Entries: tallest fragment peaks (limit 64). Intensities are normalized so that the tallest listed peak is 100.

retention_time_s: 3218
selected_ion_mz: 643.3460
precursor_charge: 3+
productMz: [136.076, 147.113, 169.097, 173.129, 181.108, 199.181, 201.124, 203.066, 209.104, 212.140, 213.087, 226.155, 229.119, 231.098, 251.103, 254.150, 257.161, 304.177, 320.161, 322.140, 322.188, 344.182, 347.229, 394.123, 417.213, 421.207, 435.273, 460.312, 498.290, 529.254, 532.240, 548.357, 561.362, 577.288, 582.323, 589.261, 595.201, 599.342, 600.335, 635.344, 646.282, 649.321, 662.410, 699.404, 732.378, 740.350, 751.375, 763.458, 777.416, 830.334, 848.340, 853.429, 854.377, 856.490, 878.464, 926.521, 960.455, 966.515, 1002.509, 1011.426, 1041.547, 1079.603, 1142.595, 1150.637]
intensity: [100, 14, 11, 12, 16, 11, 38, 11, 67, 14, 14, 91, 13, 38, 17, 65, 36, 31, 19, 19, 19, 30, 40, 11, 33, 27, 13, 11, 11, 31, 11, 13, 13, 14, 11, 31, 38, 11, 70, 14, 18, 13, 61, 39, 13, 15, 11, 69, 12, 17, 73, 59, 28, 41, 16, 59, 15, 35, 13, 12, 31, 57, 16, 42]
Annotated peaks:
- y1 +K, 147.113
- y3 +TV, 347.229
- y4 +L, 460.312
- y5 +T, 561.362
- y6 +T, 662.410
- y7 +T, 763.458
- y8 +Y, 926.521
- y9 +D, 1041.547
- y10 +T, 1142.595
- b2 +(+57.02)-AK, 257.161
- b5 +TEI, 600.335
- b6 +V, 699.404
- b9 +STD, 1002.509
- b5-18, 582.323
- int. TEI, 344.182
- imm Y, 136.076
Assignment: (+57.02)-AKTEIVSTDYTTTLTVK (prob. 45%); alternatively AK(+57.02)TEIVSTDYTTTLTVK (prob. 20%)
Same sequence; the site is what is uncertain.
Neutral mass: 1927.016 Da

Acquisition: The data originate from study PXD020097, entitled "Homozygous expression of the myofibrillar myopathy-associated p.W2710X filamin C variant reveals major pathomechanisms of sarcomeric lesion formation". The biological material was derived from Mus musculus. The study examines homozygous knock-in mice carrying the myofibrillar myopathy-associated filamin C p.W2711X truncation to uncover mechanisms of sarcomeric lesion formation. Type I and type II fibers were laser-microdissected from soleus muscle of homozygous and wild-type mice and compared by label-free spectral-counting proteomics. Sample conditions: material: soleus muscle fiber sarcoplasm, laser-microdissected; extract: tryptic digest. Proteins were cut into peptides with trypsin. MS/MS acquired on Q Exactive.